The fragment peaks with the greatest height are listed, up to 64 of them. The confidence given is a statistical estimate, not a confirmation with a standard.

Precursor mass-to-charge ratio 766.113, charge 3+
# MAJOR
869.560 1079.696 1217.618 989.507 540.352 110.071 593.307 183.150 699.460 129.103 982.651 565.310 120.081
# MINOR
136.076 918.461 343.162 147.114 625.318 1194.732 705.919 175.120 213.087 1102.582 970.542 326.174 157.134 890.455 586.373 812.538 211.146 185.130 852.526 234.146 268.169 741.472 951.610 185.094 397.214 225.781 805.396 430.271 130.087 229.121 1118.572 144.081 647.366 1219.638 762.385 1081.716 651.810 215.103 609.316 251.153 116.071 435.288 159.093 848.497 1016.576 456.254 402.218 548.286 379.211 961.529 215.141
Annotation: 110.071 [imm H] | 129.103 [y1-H2O] | 130.087 [y1-NH3] | 147.114 [y1] | 157.134 [internal LA-CO] | 183.150 [internal PL-CO] | 185.094 [internal PD-CO] | 185.130 [internal LA] | 211.146 [internal PL] | 213.087 [internal PD] | 215.103 [b2] | 229.121 [internal DL] | 234.146 [y2] | 251.153 [internal LH] | 268.169 [internal PLG] | 326.174 [internal PDL] | 343.162 [b3] | 379.211 [internal QLH] | 430.271 [y4] | 435.288 [y8++] | 456.254 [b4] | 540.352 [y10++] | 565.310 [a5] | 586.373 [y5] | 593.307 [b5] | 609.316 [b11++] | 625.318 [internal PDLAID] | 699.460 [y6] | 805.396 [b7] | 812.538 [y7] | 852.526 [y8-NH3] | 869.560 [y8] | 918.461 [b8] | 982.651 [y9] | 989.507 [b9] | 1079.696 [y10] | 1102.582 [b10] | 1194.732 [y11] | 1217.618 [b11]
Top candidate: VDQLHPDLAIDPLGILRPVSK
Posterior probability: 0.90
Elemental formula: C104H174N28O30
Theoretical neutral mass: 2295.2951 Da
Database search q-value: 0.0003

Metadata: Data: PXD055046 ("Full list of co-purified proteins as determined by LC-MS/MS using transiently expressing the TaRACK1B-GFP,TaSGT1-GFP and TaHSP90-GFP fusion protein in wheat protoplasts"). The origin of the sample is Triticum aestivum. Sample details: material: protoplasts; genotype: transient expression of TaSGT1-GFP; treatment: bait TaSGT1-GFP; time: 16 h after transfection; extract: immunoprecipitation eluate. Digestion was done with trypsin. Fragmentation used: HCD.